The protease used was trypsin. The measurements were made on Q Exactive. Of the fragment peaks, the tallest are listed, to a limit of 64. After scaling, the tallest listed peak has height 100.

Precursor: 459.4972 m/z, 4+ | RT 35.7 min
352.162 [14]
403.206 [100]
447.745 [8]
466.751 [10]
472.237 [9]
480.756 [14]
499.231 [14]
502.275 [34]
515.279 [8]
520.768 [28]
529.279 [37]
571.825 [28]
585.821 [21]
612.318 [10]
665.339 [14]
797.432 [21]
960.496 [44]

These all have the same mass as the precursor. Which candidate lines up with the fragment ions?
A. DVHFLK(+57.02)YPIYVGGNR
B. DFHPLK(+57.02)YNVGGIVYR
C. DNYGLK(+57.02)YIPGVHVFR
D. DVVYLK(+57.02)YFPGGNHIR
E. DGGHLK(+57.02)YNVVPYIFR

Choice A (DVHFLK(+57.02)YPIYVGGNR). A count of matched b and y ions gives 11 for A, 0 for B, 1 for C, 0 for D and 2 for E.

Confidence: 90%
Identified fragments:
403.206 → y4
960.496 → b7
529.279 → b8^2+
502.275 → y5
520.768 → b8-NH3^2+
797.432 → b6
585.821 → b9^2+
480.756 → b7^2+
665.339 → y6
352.162 → b3
499.231 → b4
612.318 → b5
472.237 → b7-NH3^2+